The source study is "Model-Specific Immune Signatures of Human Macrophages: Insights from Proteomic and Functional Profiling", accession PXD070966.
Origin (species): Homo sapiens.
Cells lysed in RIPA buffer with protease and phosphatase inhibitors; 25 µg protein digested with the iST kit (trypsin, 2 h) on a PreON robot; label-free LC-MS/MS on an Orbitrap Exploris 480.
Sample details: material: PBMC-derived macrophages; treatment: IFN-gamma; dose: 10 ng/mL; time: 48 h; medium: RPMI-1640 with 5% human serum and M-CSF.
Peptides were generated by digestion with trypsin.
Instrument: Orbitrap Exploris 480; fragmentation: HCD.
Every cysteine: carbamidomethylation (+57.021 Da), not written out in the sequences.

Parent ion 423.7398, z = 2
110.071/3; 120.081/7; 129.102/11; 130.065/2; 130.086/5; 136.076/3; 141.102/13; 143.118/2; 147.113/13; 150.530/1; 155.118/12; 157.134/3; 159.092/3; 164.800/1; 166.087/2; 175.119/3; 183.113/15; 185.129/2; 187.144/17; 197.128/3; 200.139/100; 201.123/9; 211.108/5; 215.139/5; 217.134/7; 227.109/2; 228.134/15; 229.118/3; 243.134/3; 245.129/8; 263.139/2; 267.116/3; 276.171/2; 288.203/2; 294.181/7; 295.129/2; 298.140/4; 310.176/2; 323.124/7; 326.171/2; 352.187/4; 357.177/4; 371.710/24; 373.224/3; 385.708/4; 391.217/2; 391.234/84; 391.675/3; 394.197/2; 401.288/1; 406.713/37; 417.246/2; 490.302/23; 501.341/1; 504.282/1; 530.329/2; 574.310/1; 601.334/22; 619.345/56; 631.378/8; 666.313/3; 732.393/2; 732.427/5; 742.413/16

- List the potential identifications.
    NIEVPFK: 99%

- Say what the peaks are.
  147.113 = y1, 294.181 = y2, 391.234 = y3, 490.302 = y4, 619.345 = y5, 310.176 = y5 2+, 732.427 = y6, 228.134 = b2, 357.177 = b3, 129.102 = y1-H2O, 130.086 = y1-NH3, 276.171 = y2-H2O, 373.224 = y3-H2O, 601.334 = y5-H2O, 211.108 = b2-NH3, 200.139 = a2, 197.128 = int VP, 201.123 = int EV-CO, 215.139 = int IE-CO, 217.134 = int PF-CO, 229.118 = int EV, 243.134 = int IE, 245.129 = int PF, 326.171 = int EVP, 120.081 = imm(F)